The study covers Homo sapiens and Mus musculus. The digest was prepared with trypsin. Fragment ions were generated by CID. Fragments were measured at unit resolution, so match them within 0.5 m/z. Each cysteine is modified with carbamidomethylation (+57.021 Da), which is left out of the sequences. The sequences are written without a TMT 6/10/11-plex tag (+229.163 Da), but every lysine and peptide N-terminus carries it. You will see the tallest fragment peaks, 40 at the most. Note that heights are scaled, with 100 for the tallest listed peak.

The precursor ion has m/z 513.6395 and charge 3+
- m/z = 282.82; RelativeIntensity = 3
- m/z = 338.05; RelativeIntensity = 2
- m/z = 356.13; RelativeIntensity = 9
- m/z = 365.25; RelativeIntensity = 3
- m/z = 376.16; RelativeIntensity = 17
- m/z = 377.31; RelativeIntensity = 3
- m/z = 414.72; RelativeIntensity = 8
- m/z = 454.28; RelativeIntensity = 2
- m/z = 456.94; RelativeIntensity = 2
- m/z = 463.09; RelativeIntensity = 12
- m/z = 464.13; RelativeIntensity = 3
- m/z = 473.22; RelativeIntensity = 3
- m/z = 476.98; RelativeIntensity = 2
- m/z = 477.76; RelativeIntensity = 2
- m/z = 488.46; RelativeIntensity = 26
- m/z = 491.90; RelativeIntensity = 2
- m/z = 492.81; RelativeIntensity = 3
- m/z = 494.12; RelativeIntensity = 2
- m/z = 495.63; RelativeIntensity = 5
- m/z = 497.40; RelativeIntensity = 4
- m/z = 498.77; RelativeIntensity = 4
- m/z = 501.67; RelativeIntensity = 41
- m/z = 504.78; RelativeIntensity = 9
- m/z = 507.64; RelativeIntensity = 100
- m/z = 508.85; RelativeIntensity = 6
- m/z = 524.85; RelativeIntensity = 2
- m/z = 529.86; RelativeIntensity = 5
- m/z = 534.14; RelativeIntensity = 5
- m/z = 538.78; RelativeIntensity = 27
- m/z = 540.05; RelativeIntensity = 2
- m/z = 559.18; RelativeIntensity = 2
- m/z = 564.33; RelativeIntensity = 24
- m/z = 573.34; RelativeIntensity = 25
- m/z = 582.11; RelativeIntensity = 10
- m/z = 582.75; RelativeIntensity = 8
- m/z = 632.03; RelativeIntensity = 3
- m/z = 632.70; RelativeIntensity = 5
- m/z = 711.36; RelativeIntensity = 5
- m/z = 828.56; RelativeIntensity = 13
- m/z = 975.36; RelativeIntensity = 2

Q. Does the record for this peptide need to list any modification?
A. No modification to report.

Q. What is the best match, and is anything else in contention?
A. MLGTPVFTSK (99%)

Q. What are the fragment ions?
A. 376.16: y1+; 463.09: y2+; 564.33: y3+; 282.82: y3++; 454.28: y6++; 504.78: y7++; 365.25: b5++; 828.56: b6+; 414.72: b6++; 975.36: b7+; 488.46: b7++; 538.78: b8++; 582.11: b9++; 529.86: b8-H2O++; 573.34: b9-H2O++; 356.13: b5-H2O++ or y4++; 507.64: precursor-H2O+++; 377.31: y1+ 13C; 464.13: y2+ 13C

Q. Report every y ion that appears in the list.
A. y1, y2, y3, y6 and y7.

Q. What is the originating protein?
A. Diphthine methyltransferase (Dph7, Q9CYU6, Mus musculus), residues 226 to 235.